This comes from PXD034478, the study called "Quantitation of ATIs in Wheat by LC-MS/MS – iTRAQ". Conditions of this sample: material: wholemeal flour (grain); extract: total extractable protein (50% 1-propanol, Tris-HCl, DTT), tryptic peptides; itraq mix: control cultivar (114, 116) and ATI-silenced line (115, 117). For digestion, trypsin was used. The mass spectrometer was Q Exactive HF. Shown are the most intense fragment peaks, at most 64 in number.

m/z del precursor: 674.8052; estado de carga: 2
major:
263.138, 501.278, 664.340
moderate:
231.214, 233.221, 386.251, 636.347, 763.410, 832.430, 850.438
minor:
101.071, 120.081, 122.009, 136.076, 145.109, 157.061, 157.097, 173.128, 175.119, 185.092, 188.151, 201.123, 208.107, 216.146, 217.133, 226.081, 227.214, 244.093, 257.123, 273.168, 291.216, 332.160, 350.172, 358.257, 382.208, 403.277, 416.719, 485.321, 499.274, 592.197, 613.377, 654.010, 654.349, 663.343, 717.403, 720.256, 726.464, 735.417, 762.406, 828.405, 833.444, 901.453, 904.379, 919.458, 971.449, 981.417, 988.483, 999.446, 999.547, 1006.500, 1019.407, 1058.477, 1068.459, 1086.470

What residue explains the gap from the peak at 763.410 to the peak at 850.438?
Difference 87.028, in line with serine (S) (residue mass 87.032).

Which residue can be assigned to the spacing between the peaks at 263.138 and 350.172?
Gap: 87.034 | Match: serine (S) | Residue mass: 87.032

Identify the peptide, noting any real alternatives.
[iTRAQ4plex]-AGLDYVSC[Methylthio]SPF
Match confidence: 99%
Next best: none

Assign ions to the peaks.
imm F = 120.08 | imm Y = 136.08 | intact tag = 145.11 | int(SP-CO) = 157.10 | int(SP) = 185.09 | a1+ = 188.15 | b1+ = 216.15 | y2+ = 263.14 | b2+ = 273.17 | y3-H2O+ = 332.16 | y3+ = 350.17 | a3+ = 358.26 | b3+ = 386.25 | b4+ = 501.28 | a5+ = 636.35 | b5+ = 664.34 | a6+ = 735.42 | b6+ = 763.41 | b7-H2O+ = 832.43 | b7+ = 850.44 | a8+ = 971.45 | b8+ = 999.45 | a9+ = 1058.48 | b9-H2O+ = 1068.46 | b9+ = 1086.47

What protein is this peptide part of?
Pyruvate, phosphate dikinase (TRITD_1Av1G161630, A0A9R0UZS6, Triticum turgidum), residues 915 to 925 (shared; other genes: 7).

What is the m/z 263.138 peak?
The ion y2+ gives the peak at m/z 263.138; it corresponds to the last 2 residues (PF), charge 1+.

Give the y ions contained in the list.
y2 and y3.